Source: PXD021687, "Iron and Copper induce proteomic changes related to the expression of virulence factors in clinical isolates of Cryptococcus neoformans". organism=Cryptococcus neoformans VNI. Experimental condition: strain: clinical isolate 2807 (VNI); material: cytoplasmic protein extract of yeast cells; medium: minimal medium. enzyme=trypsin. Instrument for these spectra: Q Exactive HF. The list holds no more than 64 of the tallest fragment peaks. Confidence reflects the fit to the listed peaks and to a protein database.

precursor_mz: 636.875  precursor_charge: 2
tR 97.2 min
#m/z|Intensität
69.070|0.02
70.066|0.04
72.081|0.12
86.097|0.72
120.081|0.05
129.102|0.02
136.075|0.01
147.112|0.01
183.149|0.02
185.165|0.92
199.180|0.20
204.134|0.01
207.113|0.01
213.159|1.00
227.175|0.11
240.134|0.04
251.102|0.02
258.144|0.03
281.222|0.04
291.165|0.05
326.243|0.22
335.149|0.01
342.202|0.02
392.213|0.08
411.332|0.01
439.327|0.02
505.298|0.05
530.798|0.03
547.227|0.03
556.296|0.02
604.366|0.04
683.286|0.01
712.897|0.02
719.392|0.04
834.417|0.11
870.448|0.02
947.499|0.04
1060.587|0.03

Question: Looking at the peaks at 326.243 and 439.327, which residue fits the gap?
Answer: The gap is 113.084, which matches leucine or isoleucine (L/I), residue mass 113.084.

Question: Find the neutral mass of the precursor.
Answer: The expression (m/z − 1.00728) × 2 evaluates to 1271.735 Da.

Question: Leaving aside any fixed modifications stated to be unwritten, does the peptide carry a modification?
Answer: Negative.

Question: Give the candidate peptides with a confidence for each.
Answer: IVIIDDVLTSGK
Est. probability: 0.99
Runners-up: -

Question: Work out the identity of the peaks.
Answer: b2 213.159 | a2 185.165 | imm L/I 86.097 | b3 326.243 | int(II-28) 199.180 | imm V 72.081 | y8 834.417 | int(II) 227.175 | y4 392.213 | y5 505.298 | y3 291.165 | y7 719.392 | y9 947.499 | y6 604.366 | y10 1060.587 | y10^2 530.798 | y1-18 129.102 | int(IID) 342.202 | b4 439.327 | y2 204.134 | y1 147.112 | a4 411.332